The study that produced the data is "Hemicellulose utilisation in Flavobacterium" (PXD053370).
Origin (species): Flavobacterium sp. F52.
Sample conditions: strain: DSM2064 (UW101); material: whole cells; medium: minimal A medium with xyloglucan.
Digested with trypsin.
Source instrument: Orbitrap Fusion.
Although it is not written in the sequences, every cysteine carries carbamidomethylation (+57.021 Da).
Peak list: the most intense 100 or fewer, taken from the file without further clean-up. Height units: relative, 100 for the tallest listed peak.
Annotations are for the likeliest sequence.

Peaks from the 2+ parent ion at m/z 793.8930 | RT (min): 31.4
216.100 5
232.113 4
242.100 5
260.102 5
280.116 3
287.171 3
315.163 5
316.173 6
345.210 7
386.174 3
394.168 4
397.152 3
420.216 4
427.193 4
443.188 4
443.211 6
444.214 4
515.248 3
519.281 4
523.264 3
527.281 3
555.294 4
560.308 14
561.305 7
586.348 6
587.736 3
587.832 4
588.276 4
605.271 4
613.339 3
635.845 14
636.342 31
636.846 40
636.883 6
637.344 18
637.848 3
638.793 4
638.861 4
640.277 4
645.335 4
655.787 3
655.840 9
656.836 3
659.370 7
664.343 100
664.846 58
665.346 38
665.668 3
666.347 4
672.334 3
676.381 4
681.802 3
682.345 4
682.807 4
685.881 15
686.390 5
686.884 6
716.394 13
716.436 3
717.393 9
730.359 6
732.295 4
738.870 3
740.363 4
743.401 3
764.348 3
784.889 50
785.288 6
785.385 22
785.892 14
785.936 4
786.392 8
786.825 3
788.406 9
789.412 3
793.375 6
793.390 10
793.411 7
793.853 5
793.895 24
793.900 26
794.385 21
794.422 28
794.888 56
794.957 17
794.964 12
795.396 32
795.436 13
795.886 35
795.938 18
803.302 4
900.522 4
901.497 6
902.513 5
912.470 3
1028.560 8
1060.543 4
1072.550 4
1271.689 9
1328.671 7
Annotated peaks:
  560.308 y(5)
  659.370 y(6)
  788.406 y(7)
  901.497 y(8)
  664.343 y(13)++
  260.102 b(2)
  655.840 y(13)-NH3++
  242.100 b(2)-H2O
  397.152 b(4)-NH3
  232.113 a(2)
  784.889 parent-H2O++
  793.895 parent++
  427.193 internal-PGSNA
  664.846 y(13)++ iso1
  665.346 y(13)++ iso2
  785.385 parent-H2O++ iso1
  785.892 parent-H2O++ iso2
  786.392 parent-H2O++ iso3
  789.412 y(7) iso1
What it could be:
* QMPGSNALEVAENVK (probable, 90%)
PTMs: none | Calculated monoisotopic mass: 1585.7770 Da | Share of listed intensity explained: 36% | Backbone bonds with an ion: 5 of 14 | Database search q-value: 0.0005 | Measured neutral mass: 1585.771 Da | Residues the ladder does not order: Q1-M2, P3-A7, A11-K15
Probably co-isolated: TNVPICALGGSVATPK, charge 2, m/z 792.92; its peaks: b(3) 315.163, y(3) 345.210, y(8) 716.394, y(11) 1060.543